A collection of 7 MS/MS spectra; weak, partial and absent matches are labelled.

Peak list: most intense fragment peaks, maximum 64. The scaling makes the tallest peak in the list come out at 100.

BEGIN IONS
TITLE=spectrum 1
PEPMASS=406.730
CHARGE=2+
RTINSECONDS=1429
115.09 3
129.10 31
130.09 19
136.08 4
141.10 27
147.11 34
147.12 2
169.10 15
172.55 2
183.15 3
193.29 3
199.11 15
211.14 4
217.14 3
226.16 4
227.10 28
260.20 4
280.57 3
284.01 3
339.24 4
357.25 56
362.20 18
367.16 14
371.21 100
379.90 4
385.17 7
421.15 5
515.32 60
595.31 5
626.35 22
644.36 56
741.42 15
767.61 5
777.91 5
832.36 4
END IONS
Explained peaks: 147.11 = y1+ +K, 260.20 = y2+ +L, 357.25 = y3+ +P, 515.32 = y5+ +SA, 644.36 = y6+ +E, 741.42 = y7+ +P, 371.21 = y7++, 169.10 = b2+ +AP, 385.17 = b4+ +ES, 129.10 = y1-H2O+, 130.09 = y1-NH3+, 339.24 = y3-H2O+, 626.35 = y6-H2O+, 362.20 = y7-H2O++, 367.16 = b4-H2O+, 141.10 = a2+, 183.15 = PL-CO internal, 199.11 = PE-CO internal, 211.14 = PL internal, 227.10 = PE internal, 595.31 = PESAPL internal
Proposed peptide: APESAPLK, firm
Elemental formula: C36H61N9O12
Share of listed intensity explained: 91%
Backbone bonds with an ion: 7 of 7
Measured neutral mass: 811.445 Da

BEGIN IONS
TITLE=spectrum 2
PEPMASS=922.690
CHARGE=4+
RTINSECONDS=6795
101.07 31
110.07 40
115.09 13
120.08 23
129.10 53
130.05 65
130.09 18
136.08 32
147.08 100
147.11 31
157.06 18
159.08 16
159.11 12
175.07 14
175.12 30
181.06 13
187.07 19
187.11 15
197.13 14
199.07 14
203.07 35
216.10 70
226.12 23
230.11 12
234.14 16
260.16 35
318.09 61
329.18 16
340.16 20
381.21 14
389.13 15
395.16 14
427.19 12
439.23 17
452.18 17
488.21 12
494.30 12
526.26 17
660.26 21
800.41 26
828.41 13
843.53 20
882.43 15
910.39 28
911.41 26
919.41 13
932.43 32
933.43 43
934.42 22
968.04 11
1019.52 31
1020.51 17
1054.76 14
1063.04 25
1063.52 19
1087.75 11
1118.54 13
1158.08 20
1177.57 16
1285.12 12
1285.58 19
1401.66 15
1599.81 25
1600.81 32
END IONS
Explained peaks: 147.11 = y1+ +K, 234.14 = y2+ +S, 381.21 = y3+ +F, 494.30 = y4+ +L, 1599.81 = y13+, 800.41 = y13++, 1019.52 = y17++, 1063.04 = y18++ +S, 1177.57 = y20++ +TQ, 1285.12 = y22++ +SQ, 203.07 = b2+ +SD, 318.09 = b3+ +D, 389.13 = b4+ +A, 129.10 = y1-H2O+, 130.09 = y1-NH3+, 1118.54 = y19-NH3++, 175.07 = a2+, 329.18 = SQI internal, 340.16 = PQN internal, 439.23 = PQNV internal, 101.07 = Imm-Q, 110.07 = Imm-H, 120.08 = Imm-F, 1600.81 = y13+ iso1
Proposed peptide: SDDASSVSQIQSQTQSPQNVPEKLEENHELFSK with an M+1 precursor, fair; or SDDASSVSQ[+0.9840]IQSQTQSPQNVPEKLEENHELFSK, speculative; or SDDASSVSQIQ[+0.9840]SQTQSPQNVPEKLEENHELFSK, speculative
Measured neutral mass: 3686.731 Da (M+1 peak)

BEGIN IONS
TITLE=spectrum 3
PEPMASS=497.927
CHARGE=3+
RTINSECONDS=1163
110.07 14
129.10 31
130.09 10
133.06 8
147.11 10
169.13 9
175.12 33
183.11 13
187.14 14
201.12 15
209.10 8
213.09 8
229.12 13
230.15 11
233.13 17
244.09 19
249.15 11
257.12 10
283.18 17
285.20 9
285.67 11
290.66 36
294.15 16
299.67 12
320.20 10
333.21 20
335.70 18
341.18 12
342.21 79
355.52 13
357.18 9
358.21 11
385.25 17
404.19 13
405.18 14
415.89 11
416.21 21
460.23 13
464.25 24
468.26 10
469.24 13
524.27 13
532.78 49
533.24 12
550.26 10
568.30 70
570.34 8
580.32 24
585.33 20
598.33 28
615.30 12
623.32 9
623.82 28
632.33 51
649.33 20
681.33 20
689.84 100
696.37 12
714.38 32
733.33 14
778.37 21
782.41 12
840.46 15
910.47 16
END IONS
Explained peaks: 175.12 = y1+ +R, 385.25 = y3+ +PI, 335.70 = y5++ +ER, 464.25 = y7++ +QE, 532.78 = y8++ +H, 568.30 = y9++ +A, 632.33 = y10++ +Q, 689.84 = y11++ +D, 460.23 = y11+++, 229.12 = b2+ +ID, 357.18 = b3+ +Q, 782.41 = y6-NH3+, 910.47 = y7-NH3+, 524.27 = y8-NH3++, 623.32 = y10-H2O++, 623.82 = y10-NH3++, 681.33 = y11-NH3++, 201.12 = a2+, 209.10 = AH internal, 244.09 = DQ internal, 110.07 = Imm-H
Proposed peptide: IDQAHQEERPIR, firm
Elemental formula: C62H102N22O21
Share of listed intensity explained: 44%
Backbone bonds with an ion: 8 of 11
Measured neutral mass: 1490.759 Da

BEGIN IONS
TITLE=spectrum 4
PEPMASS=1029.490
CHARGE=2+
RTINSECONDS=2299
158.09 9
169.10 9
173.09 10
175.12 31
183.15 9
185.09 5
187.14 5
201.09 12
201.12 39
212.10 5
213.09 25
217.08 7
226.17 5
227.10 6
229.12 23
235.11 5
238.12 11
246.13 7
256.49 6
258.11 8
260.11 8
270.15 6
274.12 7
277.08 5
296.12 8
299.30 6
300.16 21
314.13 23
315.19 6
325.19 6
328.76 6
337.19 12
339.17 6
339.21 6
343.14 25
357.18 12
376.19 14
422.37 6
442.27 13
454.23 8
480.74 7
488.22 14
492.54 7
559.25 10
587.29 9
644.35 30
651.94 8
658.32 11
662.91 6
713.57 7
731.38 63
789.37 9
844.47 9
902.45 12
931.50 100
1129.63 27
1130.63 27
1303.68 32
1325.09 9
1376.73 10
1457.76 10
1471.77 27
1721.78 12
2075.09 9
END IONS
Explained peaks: 175.12 = y1+ +R, 644.35 = y6+, 731.38 = y7+ +S, 844.47 = y8+ +L, 931.50 = y9+ +S, 1129.63 = y11+ +VV, 1457.76 = y14+ +PAC[+57.0215], 158.09 = y1-NH3+, 270.15 = TPA internal, 296.12 = TPD-H2O internal, 314.13 = TPD internal, 1130.63 = y11+ iso1
Proposed peptide: EGTPDTPAC[+57.0215]VVSLSGNQAVR, good
Elemental formula: C84H140N26O32S
Share of listed intensity explained: 38%
Backbone bonds with an ion: 7 of 19
Measured neutral mass: 2056.965 Da

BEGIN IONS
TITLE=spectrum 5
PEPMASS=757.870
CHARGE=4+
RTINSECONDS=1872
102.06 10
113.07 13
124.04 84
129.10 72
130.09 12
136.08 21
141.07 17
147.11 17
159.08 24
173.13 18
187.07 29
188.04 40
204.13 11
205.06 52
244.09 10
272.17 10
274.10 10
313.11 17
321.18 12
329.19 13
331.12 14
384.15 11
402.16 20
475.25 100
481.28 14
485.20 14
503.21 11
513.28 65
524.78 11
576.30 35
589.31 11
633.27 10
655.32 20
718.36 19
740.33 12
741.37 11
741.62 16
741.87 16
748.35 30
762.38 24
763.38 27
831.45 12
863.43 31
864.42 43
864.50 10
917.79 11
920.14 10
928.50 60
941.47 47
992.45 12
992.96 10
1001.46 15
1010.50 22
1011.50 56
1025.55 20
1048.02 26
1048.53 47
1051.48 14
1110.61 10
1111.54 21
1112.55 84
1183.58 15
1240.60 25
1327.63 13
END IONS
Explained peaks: 147.11 = y1+ +K, 204.13 = y2+ +G, 475.25 = y5+ +PSS, 576.30 = y6+ +T, 762.38 = y7+ +W, 863.43 = y8+ +T, 1010.50 = y9+ +F, 1111.54 = y10+ +T, 187.07 = b2+ +[+42.0106]-GS, 129.10 = y1-H2O+, 130.09 = y1-NH3+, 1001.46 = b20-NH3++, 159.08 = a2+, 274.10 = DAS internal, 331.12 = DASG internal, 402.16 = SEAN internal, 102.06 = Imm-E
Proposed peptide: [+42.0106]-GSEANLTC[+57.0215]TLTGLRDASGATFTWTPSSGK, good
Elemental formula: C128H202N36O47S
Share of listed intensity explained: 29%
Backbone bonds with an ion: 9 of 28
Measured neutral mass: 3027.451 Da

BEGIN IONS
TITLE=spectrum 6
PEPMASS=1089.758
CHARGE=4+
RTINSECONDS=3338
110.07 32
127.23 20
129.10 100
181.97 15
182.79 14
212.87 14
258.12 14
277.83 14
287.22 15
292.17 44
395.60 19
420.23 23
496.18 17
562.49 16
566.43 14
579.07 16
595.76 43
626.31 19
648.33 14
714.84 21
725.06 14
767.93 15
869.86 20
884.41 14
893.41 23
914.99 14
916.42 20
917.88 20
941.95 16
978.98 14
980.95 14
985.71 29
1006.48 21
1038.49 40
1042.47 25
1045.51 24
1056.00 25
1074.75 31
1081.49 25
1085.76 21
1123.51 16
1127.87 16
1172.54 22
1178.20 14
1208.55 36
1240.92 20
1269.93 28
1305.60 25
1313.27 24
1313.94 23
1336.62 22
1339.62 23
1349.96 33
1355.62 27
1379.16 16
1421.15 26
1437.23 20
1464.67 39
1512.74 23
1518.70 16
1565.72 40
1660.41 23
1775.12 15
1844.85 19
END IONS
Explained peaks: 1208.55 = y10+, 1336.62 = y11+ +Q, 1464.67 = y12+ +Q, 1565.72 = y13+ +T, 1172.54 = y20++, 1305.60 = y22++ +HE, 292.17 = b2+ +YK, 420.23 = b3+ +Q, 595.76 = b10++, 941.95 = b16++, 1006.48 = b17++ +E, 1056.00 = b18++ +V, 496.18 = QDDH internal, 110.07 = Imm-H
Proposed peptide: YKQESSESHNIVITEHEVAQDDHLTQQYNEDRNPIST with an M+1 precursor, good
Elemental formula: C183H280N54O70
Share of listed intensity explained: 27%
Backbone bonds with an ion: 11 of 36
Measured neutral mass: 4355.003 Da (M+1 peak)

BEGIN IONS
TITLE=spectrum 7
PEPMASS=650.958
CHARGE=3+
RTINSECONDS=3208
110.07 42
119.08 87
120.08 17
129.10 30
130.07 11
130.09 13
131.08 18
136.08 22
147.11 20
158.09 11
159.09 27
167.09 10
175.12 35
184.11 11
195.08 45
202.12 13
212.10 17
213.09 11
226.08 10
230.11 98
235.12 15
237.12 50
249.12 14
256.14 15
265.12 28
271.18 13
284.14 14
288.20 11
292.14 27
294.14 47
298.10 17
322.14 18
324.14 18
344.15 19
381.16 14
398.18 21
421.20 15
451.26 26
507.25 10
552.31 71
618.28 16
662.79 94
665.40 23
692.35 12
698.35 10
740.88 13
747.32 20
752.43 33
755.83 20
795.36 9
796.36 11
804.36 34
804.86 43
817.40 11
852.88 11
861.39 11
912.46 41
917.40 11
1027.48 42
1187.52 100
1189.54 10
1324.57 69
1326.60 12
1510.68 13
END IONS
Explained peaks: 175.12 = y1+ +R, 288.20 = y2+ +L, 451.26 = y3+ +Y, 552.31 = y4+ +T, 665.40 = y5+ +L, 752.43 = y6+ +S, 912.46 = y7+ +C[+57.0215], 1027.48 = y8+ +D, 1187.52 = y9+ +C[+57.0215], 1324.57 = y10+ +H, 662.79 = y10++, 755.83 = y11++ +W, 804.36 = y12++ +P, 230.11 = b2+ +TQ, 344.15 = b3+ +N, 158.09 = y1-NH3+, 271.18 = y2-NH3+, 212.10 = b2-H2O+, 213.09 = b2-NH3+, 747.32 = b6-NH3+, 202.12 = a2+, 237.12 = TY-CO internal, 256.14 = PW-CO internal, 265.12 = TY internal, 284.14 = PW internal, 298.10 = HC[+57.0215] internal, 324.14 = WH internal, 398.18 = NPW internal, 421.20 = PWH internal, 110.07 = Imm-H, 136.08 = Imm-Y, 159.09 = Imm-W, 804.86 = y12++ iso1
Proposed peptide: TQNPWHC[+57.0215]DC[+57.0215]SLTYLR, firm
Elemental formula: C83H123N25O26S2
Share of listed intensity explained: 66%
Backbone bonds with an ion: 13 of 14
Measured neutral mass: 1949.852 Da

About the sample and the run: Taxonomy: Homo sapiens. Fragmented by HCD.